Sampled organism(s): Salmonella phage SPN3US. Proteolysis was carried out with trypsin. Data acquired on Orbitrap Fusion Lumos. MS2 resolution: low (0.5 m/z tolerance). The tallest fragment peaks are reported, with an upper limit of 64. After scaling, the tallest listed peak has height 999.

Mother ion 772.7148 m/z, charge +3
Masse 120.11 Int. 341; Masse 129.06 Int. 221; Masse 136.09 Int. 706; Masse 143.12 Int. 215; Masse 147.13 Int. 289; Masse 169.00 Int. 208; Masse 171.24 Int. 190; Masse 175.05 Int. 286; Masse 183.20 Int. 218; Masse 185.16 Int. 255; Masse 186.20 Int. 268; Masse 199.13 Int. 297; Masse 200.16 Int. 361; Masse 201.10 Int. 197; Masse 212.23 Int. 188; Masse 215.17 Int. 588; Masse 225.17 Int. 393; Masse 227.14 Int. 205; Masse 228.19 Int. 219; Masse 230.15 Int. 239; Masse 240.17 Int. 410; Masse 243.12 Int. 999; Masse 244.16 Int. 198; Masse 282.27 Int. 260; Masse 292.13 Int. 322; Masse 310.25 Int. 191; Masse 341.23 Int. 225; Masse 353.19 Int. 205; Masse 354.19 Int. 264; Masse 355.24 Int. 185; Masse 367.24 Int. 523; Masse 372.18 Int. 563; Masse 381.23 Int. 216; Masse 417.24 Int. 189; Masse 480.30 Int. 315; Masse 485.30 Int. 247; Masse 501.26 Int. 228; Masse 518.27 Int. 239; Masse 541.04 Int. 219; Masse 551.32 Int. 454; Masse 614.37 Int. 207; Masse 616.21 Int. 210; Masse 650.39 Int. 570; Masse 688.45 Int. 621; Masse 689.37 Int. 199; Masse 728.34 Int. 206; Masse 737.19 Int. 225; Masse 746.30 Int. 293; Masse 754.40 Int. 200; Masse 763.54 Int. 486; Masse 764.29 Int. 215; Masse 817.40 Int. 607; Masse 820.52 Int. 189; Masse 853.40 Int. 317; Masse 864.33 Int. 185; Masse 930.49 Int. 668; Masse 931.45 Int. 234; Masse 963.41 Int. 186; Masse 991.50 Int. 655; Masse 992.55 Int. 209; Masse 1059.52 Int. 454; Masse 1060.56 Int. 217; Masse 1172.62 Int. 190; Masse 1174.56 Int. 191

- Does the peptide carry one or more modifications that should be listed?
  None to report.

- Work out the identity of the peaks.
  y1 +K: 147.13
y2 +Y: 310.25
y3 +G: 367.24
y4 +I: 480.30
y5 +A: 551.32
y6 +V: 650.39
y7 +I: 763.54
y8 +G: 820.52
y10 +GN: 991.50
b2 +ND: 230.15
b6: 616.21
y1-H2O: 129.06
y2-H2O: 292.13
b7-NH3: 746.30
Imm-F: 120.11
Imm-Y: 136.09
y10 M+1: 992.55

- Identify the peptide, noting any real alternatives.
  NDGTNNFYTANLGNGIVAIGYK
ID confidence: near certain
Other possibilities: none

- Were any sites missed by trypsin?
  No site was missed.

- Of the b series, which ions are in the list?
  b2 and b6.

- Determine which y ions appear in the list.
  y1, y2, y3, y4, y5, y6, y7, y8 and y10.